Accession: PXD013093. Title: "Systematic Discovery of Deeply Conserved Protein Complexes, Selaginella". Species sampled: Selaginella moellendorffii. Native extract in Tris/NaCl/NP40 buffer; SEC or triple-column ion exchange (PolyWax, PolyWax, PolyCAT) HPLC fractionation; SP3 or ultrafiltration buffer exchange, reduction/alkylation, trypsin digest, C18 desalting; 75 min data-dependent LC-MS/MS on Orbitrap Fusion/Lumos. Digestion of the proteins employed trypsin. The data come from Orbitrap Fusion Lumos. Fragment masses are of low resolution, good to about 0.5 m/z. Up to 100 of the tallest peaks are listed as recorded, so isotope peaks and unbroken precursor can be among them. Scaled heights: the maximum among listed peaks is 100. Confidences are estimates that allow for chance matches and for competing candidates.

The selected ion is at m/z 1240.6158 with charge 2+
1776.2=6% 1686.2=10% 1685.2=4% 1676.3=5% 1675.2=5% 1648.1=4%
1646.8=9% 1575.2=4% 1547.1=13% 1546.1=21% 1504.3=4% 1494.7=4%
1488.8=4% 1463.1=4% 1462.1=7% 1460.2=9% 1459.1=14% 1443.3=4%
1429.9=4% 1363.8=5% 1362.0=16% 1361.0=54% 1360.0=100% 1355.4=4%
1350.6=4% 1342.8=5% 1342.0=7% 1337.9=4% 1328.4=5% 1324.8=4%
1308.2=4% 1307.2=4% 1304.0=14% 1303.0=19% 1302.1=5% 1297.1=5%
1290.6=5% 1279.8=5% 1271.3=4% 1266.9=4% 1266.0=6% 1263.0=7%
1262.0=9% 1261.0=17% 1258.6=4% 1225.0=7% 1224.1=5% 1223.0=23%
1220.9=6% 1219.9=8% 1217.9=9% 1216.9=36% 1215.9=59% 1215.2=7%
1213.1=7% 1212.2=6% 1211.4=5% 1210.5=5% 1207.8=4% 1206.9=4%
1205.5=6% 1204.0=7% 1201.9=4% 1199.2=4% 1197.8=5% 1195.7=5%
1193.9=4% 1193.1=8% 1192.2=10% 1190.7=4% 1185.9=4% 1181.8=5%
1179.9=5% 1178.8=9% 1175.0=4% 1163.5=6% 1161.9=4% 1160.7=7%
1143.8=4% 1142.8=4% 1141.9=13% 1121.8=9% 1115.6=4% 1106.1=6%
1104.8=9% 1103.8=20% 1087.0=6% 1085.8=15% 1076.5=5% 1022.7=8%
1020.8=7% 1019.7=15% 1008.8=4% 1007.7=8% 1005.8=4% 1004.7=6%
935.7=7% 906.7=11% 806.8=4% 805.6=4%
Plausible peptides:
- VVIDYDTESVGSPVLTMEEAVAR (0.99)
Modified residues: none | Elemental formula: C107H174N26O39S | Calculated mass: 2479.2152 Da | Precursor mass error: +0.7 ppm | Intensity explained: 58% | Bond coverage: 11 of 22 | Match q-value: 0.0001
Peak identities: 805.6 (y_7), 806.8 (b_7), 906.7 (y_8), 935.7 (b_8), 1004.7 (b_9-H2O), 1005.8 (b_9-H2O M+1), 1019.7 (y_9), 1020.8 (y_9 M+1), 1022.7 (b_9), 1103.8 (b_10-H2O), 1104.8 (b_10-H2O M+1), 1121.8 (b_10), 1141.9 (y_21²⁺), 1160.7 (b_11-H2O), 1161.9 (b_11-H2O M+1), 1178.8 (b_11), 1179.9 (b_11 M+1), 1215.9 (y_11), 1216.9 (y_11 M+1), 1266.0 (b_12), 1266.9 (b_12 M+1), 1303.0 (y_12), 1304.0 (y_12 M+1), 1342.0 (y_13-H2O), 1342.8 (y_13-H2O M+1), 1360.0 (y_13), 1361.0 (y_13 M+1), 1459.1 (y_14), 1460.2 (y_14 M+1), 1546.1 (y_15), 1547.1 (y_15 M+1), 1575.2 (b_15), 1648.1 (a_16), 1675.2 (y_16), 1676.3 (y_16 M+1), 1776.2 (y_17)